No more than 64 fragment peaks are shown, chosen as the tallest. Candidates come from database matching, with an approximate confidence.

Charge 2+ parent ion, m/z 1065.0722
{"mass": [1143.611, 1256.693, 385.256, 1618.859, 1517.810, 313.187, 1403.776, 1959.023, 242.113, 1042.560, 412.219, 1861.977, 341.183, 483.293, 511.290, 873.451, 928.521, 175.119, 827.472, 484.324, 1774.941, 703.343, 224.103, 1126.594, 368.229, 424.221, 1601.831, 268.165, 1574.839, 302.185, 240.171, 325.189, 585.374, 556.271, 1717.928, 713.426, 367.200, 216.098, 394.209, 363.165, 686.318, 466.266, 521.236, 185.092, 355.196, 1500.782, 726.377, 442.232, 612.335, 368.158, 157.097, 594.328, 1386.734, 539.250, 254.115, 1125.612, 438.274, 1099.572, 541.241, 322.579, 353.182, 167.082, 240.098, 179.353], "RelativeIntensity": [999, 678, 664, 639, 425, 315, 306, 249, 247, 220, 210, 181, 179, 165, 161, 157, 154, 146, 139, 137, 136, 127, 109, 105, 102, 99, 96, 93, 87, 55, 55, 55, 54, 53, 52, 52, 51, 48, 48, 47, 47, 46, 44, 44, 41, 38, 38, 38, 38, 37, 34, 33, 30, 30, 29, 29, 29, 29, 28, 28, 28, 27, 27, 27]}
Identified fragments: {"157.097": "internal GV", "167.082": "internal PS-18", "175.119": "y1", "185.092": "internal PS", "216.098": "internal TN", "224.103": "internal PSG-18", "240.171": "a2", "242.113": "internal PSG", "268.165": "b2", "341.183": "internal PSGV", "355.196": "b3", "363.165": "internal TNF", "368.229": "y3-17", "385.256": "y3", "394.209": "b4-18", "412.219": "b4", "442.232": "internal PSGVT", "483.293": "a5", "484.324": "y4", "511.290": "b5", "556.271": "internal PSGVTN", "585.374": "y5", "594.328": "b6-18", "612.335": "b6", "713.426": "y6", "726.377": "b7", "827.472": "y7", "873.451": "b8", "928.521": "y8", "1042.560": "y9", "1125.612": "y10-18", "1126.594": "y10-17", "1143.611": "y10", "1256.693": "y11", "1386.734": "y12-17", "1403.776": "y12", "1500.782": "y13-17", "1517.810": "y13", "1601.831": "y14-17", "1618.859": "y14", "1717.928": "y15", "1774.941": "y16", "1861.977": "y17", "1959.023": "y18"}
Best hit: [Carbamidomethyl]-IPSGVTNFITNTNQTVPLR
Confidence: probable, 85%
PTMs: carbamidomethylation on the N-terminus; Chemical formula: C93H153N27O30; Bond coverage: 17 of 18

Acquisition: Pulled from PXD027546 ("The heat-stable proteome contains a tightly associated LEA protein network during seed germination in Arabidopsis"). The specimen is from Arabidopsis thaliana. Sample conditions: strain: Col-0; genotype: wild type; extract: heat-stable protein fraction. Enzyme used for proteolysis: trypsin. Fragmentation was carried out by HCD, with Q Exactive HF as the instrument.